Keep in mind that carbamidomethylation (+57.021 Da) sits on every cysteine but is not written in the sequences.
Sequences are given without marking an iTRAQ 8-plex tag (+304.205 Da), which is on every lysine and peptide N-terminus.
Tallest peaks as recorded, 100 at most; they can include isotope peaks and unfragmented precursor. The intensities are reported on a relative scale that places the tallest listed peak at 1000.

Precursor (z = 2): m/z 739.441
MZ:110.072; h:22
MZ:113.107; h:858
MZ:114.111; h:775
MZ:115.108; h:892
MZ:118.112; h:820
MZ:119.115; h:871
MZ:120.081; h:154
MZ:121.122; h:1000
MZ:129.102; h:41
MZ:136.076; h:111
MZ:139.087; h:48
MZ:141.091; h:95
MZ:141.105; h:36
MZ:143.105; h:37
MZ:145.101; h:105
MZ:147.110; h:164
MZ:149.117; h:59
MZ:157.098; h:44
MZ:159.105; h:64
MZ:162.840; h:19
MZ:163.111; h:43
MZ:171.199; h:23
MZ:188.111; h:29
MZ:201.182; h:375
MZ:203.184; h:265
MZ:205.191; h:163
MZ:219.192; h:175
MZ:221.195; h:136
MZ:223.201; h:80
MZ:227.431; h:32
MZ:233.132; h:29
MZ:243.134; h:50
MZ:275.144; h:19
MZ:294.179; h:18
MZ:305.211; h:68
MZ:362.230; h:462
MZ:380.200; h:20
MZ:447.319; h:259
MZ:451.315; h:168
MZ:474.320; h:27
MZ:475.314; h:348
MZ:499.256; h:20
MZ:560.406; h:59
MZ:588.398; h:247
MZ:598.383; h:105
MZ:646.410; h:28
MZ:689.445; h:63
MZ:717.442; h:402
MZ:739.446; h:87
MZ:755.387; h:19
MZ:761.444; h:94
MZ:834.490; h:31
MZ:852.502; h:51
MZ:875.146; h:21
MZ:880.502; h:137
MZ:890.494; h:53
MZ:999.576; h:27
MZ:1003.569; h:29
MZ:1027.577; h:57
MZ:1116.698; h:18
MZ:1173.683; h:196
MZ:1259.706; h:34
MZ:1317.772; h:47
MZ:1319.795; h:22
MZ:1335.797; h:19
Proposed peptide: GLLEYFK
Confidence in the match: almost certain
Matched intensity: 74%
Bonds covered: 6 of 6
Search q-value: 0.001
Ions assigned: reporter ion at 113.107 | reporter ion at 114.111 | reporter ion at 115.108 | reporter ion at 118.112 | reporter ion at 119.115 | reporter ion at 121.122 | imm(Y) at 136.076 | int. LE at 243.134 | whole tag at 305.211 | b1 at 362.230 | a2 at 447.319 | y1 at 451.315 | b2 at 475.314 | a3 at 560.406 | b3 at 588.398 | y2 at 598.383 | a4 at 689.445 | b4 at 717.442 | prec 2+ at 739.446 | y3 at 761.444 | a5 at 852.502 | b5 at 880.502 | y4 at 890.494 | a6 at 999.576 | y5 at 1003.569 | b6 at 1027.577

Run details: Taxonomy: Capra hircus. Conditions of this sample: strain: Anhui white goat; material: ovary; itraq mix: prepubertal and pubertal ovaries. The enzyme used for digestion was trypsin. Measurements were performed with Q Exactive HF as the instrument.